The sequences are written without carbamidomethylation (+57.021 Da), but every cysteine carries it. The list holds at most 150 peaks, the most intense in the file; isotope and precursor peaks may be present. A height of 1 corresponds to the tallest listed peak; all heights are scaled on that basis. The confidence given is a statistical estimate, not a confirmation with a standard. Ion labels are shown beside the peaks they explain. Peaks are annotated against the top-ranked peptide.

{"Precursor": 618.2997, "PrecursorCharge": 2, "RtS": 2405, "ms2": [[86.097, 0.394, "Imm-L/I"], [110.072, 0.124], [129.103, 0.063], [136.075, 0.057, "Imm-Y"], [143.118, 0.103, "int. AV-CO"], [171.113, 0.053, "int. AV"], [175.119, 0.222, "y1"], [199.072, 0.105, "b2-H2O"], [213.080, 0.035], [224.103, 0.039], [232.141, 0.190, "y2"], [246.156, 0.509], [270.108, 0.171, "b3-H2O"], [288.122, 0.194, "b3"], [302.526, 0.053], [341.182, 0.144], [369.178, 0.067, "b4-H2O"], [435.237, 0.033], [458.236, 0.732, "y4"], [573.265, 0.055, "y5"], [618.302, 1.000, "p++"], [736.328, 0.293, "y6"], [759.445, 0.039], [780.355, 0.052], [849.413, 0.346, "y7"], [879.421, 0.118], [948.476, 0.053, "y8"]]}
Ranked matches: {"ESAVLYDPEGR": "99%"}
Modified residues: none | Calculated monoisotopic mass: 1234.5830 Da | Intensity explained: 77% | Cleavages seen: 7 of 10 | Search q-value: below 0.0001 | Neutral mass: 1234.585 Da

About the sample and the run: The sample is from Microbacterium sp. Experimental condition: strain: HG3. The peptides come from proteins digested with trypsin. Spectra were acquired on Q Exactive HF.